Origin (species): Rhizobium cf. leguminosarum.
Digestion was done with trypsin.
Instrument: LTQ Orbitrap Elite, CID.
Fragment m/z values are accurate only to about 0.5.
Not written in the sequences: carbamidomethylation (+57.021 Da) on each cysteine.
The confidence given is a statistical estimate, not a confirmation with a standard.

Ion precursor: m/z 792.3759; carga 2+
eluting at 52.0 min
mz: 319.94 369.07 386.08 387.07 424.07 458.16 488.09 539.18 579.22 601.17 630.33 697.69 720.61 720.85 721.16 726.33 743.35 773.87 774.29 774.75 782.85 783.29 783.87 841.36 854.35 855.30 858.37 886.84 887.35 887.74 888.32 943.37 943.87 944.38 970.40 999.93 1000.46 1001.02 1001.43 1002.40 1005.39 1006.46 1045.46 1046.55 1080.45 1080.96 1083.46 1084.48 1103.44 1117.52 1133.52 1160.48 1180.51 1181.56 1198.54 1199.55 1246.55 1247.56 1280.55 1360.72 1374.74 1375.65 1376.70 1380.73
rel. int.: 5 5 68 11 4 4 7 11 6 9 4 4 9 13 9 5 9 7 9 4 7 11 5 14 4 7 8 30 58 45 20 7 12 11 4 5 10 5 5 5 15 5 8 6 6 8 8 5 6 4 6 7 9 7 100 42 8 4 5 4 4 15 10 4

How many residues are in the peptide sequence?
Number of residues: 14.

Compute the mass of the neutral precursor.
The neutral mass is 1582.737 Da, from (m/z − 1.00728) × 2.

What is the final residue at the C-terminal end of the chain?
R (arginine).

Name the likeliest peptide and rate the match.
HAELQFDELDPGGR
Probability correct: 99%

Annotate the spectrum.
  1198.54 b10
  386.08 y4
  1199.55 b10 13C
  1375.65 y12
  1005.39 y9
  841.36 b7
  387.07 y4 13C
  783.29 prec-H2O++
  1376.70 y12 13C
  743.35 y7
  1180.51 b10-H2O
  1246.55 y11
  1083.46 b9
  858.37 y8
  579.22 b5
  1133.52 y10
  369.07 y4-NH3
  1084.48 b9 13C
  1006.46 y9 13C
  970.40 b8
  1247.56 y11 13C

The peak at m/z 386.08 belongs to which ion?
m/z 386.08 corresponds to y4, i.e. the last 4 residues (PGGR), charge 1+.

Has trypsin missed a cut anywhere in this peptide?
The peptide contains none.

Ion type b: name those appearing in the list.
b5, b7, b8, b9 and b10.

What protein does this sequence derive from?
2-dehydropantoate 2-reductase (A4U53_14110, A0A179BX46, Rhizobium leguminosarum), residues 125 to 138 (not unique: other genes encoding it, 18).